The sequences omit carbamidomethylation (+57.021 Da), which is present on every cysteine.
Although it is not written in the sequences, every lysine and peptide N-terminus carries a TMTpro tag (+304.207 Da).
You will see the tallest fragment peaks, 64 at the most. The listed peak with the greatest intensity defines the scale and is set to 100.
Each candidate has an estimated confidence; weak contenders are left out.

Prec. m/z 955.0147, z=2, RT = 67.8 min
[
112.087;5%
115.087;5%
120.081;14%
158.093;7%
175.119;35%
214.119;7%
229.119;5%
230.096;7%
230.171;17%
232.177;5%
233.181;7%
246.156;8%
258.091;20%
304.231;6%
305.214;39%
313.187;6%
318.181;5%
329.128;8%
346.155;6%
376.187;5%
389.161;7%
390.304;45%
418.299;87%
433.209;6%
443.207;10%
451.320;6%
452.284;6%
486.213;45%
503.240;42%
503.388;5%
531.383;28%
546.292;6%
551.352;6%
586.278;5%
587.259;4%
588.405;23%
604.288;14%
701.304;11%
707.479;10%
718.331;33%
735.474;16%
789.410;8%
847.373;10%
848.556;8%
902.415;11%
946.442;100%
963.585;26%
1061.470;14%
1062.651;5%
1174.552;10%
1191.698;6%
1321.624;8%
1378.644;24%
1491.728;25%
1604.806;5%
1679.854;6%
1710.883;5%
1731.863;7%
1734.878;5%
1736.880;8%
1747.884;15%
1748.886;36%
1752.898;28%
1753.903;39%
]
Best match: LLGFLDVENTPCAR
Certainty: near certain
Molecular formula: C78[13C]7H138N20[15N]2O25S | Monoisotopic mass: 1908.0100 Da | Precursor mass error: +2.6 ppm | Explained intensity: 75% | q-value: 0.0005 | Observed mass: 1908.015 Da
Matched peaks:
  175.119 y1
  246.156 y2
  503.240 y4
  604.288 y5
  718.331 y6
  847.373 y7
  946.442 y8
  1061.470 y9
  1174.552 y10
  1321.624 y11
  1378.644 y12
  1491.728 y13
  418.299 b1
  531.383 b2
  588.405 b3
  735.474 b4
  848.556 b5
  963.585 b6
  1062.651 b7
  1191.698 b8
  158.093 y1-NH3
  389.161 y3-NH3
  486.213 y4-NH3
  586.278 y5-H2O
  587.259 y5-NH3
  701.304 y6-NH3
  390.304 a1
  503.388 a2
  707.479 a4
  229.119 int(LD)
  230.096 int(PC-CO)
  258.091 int(PC)
  318.181 int(LGF)
  329.128 int(PCA)
  376.187 int(FLD)
  433.209 int(GFLD)
  112.087 imm R-NH3
  120.081 imm F
  305.214 intact tag

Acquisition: The sample originates from Homo sapiens. HEK293 cells treated, heat-challenged (IMPRINTS-CETSA), soluble proteins digested, TMT16-labelled, pooled and fractionated offline; fractions analysed by LC-MS/MS on a Q Exactive. Digestion was done with trypsin. Instrument: Q Exactive, HCD.